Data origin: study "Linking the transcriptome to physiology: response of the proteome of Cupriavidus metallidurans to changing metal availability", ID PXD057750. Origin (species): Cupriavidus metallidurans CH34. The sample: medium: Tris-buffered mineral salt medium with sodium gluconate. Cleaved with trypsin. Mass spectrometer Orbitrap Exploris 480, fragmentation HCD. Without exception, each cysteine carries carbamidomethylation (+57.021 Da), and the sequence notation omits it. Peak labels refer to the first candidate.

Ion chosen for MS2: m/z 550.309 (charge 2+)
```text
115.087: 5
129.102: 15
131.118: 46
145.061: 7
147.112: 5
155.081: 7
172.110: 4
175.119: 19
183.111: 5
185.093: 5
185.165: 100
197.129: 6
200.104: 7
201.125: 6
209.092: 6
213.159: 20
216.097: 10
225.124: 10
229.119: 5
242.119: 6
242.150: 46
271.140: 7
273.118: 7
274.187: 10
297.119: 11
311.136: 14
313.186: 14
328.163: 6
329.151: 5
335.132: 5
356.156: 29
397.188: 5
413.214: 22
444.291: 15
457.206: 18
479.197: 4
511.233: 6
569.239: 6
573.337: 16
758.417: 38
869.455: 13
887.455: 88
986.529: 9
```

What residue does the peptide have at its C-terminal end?
Arginine, R.

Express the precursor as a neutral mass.
The calculation (m/z − 1.00728) × 2 returns 1098.603 Da.

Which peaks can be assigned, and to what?
y1 175.119
y2 274.187
y4 444.291
y5 573.337
y7 758.417
y8 887.455
y9 986.529
b2 213.159
y8-H2O 869.455
a2 185.165
int(VE-CO) 201.125
int(VE) 229.119

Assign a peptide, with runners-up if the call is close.
1. LVEGQEAVVR: secure, 99%

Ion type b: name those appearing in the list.
b2.

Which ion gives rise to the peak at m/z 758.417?
The annotation at m/z 758.417 is y7, which stands for the last 7 residues (GQEAVVR), charge 1+.

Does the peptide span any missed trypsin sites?
None present.